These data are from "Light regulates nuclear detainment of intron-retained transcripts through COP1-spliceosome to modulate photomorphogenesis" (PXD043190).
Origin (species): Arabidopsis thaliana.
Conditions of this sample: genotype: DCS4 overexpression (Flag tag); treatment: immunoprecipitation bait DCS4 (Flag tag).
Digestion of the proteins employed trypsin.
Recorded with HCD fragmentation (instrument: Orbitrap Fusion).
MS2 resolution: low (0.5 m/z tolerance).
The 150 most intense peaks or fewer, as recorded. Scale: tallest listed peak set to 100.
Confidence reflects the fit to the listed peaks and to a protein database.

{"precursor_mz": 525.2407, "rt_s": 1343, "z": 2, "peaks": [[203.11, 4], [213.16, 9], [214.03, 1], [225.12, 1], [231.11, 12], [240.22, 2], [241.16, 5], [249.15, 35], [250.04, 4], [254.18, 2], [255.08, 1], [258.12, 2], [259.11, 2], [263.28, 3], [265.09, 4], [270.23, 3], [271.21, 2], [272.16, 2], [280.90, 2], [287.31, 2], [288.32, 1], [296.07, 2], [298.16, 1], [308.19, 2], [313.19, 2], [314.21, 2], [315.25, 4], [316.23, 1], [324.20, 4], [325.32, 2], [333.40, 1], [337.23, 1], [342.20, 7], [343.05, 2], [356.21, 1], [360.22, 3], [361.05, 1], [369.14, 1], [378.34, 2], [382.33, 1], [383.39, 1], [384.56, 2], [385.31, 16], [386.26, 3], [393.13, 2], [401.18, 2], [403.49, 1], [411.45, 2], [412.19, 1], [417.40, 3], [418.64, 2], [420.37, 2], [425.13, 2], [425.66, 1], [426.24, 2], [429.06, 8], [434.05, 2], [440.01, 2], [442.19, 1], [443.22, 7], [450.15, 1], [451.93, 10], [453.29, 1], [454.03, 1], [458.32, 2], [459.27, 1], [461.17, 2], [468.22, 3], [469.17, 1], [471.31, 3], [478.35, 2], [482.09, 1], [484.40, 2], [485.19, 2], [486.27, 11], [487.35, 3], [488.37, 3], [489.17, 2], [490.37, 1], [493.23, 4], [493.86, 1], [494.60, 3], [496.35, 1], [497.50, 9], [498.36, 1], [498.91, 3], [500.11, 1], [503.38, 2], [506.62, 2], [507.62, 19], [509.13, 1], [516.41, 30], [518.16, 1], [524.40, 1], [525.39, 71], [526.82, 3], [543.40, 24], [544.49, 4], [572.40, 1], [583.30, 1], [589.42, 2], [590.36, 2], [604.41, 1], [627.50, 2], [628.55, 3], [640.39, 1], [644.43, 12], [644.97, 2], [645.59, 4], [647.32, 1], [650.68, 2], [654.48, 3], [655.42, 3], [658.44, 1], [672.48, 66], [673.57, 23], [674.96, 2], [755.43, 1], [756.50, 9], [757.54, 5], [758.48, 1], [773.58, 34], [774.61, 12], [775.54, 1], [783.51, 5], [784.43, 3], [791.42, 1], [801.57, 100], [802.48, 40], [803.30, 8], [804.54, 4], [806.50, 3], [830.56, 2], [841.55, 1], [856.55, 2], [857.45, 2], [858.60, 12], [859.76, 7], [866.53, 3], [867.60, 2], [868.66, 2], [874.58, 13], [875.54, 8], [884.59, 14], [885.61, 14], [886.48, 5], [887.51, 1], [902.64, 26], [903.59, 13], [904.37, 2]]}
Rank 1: RLDTGEETE
Match probability: 0.99
Modifications: none
Formula: C41H68N12O20
Monoisotopic mass: 1048.4673 Da
Precursor mass error: -0.4 ppm
Intensity explained: 52%
Backbone bonds with an ion: 7 of 8
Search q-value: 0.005
Residues whose order the peaks leave open: R1-L2
Peak assignments:
mz,ion
801.57,b7
672.48,b6
802.48,b7 isotope
249.15,y2
516.41,precursor-H2O^2
902.64,b8
543.40,b5
673.57,b6 isotope
385.31,b3
885.61,b8-NH3
884.59,b8-H2O
903.59,b8 isotope
874.58,a8
644.43,a6
231.11,y2-H2O
486.27,b4
451.93,b8^2
886.48,b8-NH3 isotope
783.51,b7-H2O
544.49,b5 isotope
360.22,y3-H2O
270.23,b2
654.48,b6-H2O
487.35,b4 isotope
386.26,b3 isotope